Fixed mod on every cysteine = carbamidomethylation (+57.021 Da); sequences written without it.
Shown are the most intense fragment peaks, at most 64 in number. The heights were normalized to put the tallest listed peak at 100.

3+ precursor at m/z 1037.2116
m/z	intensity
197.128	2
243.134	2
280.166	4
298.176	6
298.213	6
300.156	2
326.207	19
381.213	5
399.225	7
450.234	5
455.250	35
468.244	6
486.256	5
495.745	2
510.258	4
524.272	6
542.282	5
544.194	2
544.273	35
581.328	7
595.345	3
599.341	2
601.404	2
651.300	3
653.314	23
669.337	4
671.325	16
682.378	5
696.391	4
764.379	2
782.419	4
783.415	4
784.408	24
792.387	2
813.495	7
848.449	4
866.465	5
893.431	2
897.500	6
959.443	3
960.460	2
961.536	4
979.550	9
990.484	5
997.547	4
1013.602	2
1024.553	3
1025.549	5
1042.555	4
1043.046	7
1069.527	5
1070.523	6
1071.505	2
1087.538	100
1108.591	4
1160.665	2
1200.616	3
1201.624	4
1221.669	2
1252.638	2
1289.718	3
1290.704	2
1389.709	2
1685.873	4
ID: (ac)-LGLESEILEPSITPVTSTIPPTSTSNQQK (prob. 0.90)
Chemical formula: C135H225N33O50; Monoisotopic mass: 3108.6078 Da; Precursor mass error: +1.7 ppm; Share of listed intensity explained: 71%; Bond coverage: 13 of 28
Fragment matches:
197.128	2	int. PV
243.134	2	int. LE
280.166	4	int. PSI-H2O
298.176	6	int. PSI
298.213	6	a3
300.156	2	int. GLE
326.207	19	b3
381.213	5	?
399.225	7	int. PSIT
450.234	5	?
455.250	35	b4
468.244	6	?
486.256	5	int. PVTST
495.745	2	y9 2+
510.258	4	?
524.272	6	b5-H2O
542.282	5	b5
544.194	2	?
544.273	35	y10 2+
581.328	7	?
595.345	3	int. PSITPV
599.341	2	int. PVTSTI
601.404	2	?
651.300	3	?
653.314	23	b6-H2O
669.337	4	?
671.325	16	b6
682.378	5	?
696.391	4	?
764.379	2	?
782.419	4	?
783.415	4	?
784.408	24	b7
792.387	2	y7
813.495	7	?
848.449	4	?
866.465	5	?
893.431	2	y8
897.500	6	b8
959.443	3	?
960.460	2	?
961.536	4	?
979.550	9	?
990.484	5	y9
997.547	4	?
1013.602	2	?
1024.553	3	?
1025.549	5	?
1042.555	4	y20 2+
1043.046	7	?
1069.527	5	y10-H2O
1070.523	6	?
1071.505	2	?
1087.538	100	y10
1108.591	4	?
1160.665	2	?
1200.616	3	y11
1201.624	4	y11 isotope
1221.669	2	?
1252.638	2	?
1289.718	3	?
1290.704	2	?
1389.709	2	?
1685.873	4	y16

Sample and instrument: The analysed material came from Homo sapiens. Digestion protease: trypsin. How were the ions fragmented? By HCD.